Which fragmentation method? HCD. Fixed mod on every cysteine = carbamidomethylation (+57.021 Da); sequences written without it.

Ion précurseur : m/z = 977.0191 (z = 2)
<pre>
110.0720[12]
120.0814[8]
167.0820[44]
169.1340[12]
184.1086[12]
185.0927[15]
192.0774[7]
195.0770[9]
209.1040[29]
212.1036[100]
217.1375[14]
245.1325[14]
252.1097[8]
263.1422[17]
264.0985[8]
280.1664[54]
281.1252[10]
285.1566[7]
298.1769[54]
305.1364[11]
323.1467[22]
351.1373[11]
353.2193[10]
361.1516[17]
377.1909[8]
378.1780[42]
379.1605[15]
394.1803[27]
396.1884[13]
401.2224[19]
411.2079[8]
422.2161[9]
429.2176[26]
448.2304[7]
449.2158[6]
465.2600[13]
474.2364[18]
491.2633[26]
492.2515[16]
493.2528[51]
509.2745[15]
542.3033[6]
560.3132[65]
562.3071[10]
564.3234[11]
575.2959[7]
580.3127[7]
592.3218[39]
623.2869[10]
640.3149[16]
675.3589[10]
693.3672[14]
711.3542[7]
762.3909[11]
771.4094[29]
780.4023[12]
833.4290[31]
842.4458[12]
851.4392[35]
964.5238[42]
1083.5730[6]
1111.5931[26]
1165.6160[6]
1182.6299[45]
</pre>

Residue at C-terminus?
L/I, leucine or isoleucine.

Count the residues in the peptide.
The peptide has 19 residues.

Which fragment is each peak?
263.14  y(2) +ML
560.31  y(5) +PSL
771.41  y(7) +PN
842.45  y(8) +A
209.10  b(2) +AH
323.15  b(3) +N
394.18  b(4) +A
493.25  b(5) +V
592.32  b(6) +V
693.37  b(7) +T
780.40  b(8) +S
851.44  b(9) +A
964.52  b(10) +I
1111.59  b(11) +F
1182.63  b(12) +A
245.13  y(2)-H2O
542.30  y(5)-H2O
305.14  b(3)-H2O
575.30  b(6)-NH3
675.36  b(7)-H2O
762.39  b(8)-H2O
833.43  b(9)-H2O
465.26  a(5)
564.32  a(6)
167.08  int PS-H2O
184.11  int PN-CO
185.09  int PS
212.10  int PN
252.11  int HN
280.17  int PSL-H2O
285.16  int NAV
298.18  int PSL
396.19  int PNPS
422.22  int HNAV
429.22  int PSLM
509.27  int PNPSL
640.31  int PNPSLM
110.07  imm H
120.08  imm F

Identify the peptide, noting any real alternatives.
AHNAVVTSAIFAPNPSLML - 0.99